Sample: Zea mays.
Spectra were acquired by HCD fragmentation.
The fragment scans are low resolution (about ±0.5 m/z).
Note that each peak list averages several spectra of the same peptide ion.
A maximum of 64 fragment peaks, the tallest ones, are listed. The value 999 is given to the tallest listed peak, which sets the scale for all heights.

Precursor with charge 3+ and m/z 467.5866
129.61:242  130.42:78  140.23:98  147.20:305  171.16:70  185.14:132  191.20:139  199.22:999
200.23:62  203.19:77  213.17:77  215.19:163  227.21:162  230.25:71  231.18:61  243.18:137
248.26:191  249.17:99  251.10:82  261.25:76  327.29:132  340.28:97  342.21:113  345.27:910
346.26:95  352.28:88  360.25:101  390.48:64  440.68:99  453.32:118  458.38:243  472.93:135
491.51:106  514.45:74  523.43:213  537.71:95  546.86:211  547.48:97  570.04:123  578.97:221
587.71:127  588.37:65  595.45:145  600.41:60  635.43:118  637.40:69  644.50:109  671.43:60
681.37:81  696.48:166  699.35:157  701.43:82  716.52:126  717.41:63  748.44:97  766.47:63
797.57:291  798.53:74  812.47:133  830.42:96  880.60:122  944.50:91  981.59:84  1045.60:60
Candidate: LLETM(+15.99)TTHLPTK
Match probability: 0.99
Mods: oxidation on M5 | Elemental formula: C61H105N15O20S | Calculated monoisotopic mass: 1399.7381 Da | Bond coverage: 11 of 11 | Order not shown by the fragments: none
Assignments: y1 = 147.20; a2 = 199.22; b2 = 227.21; y2-H2O = 230.25; y2 = 248.26; y3-H2O = 327.29; y3 = 345.27; y7-H2O²⁺ = 390.48; y4 = 458.38; y8²⁺ = 472.93; y9-H2O²⁺ = 514.45; y9²⁺ = 523.43; y10-H2O²⁺ = 578.97; y5 = 595.45; y11-H2O²⁺ = 635.43; y11²⁺ = 644.50; y6 = 696.48; y7 = 797.57; y7 13C = 798.53; y8 = 944.50; y9 = 1045.60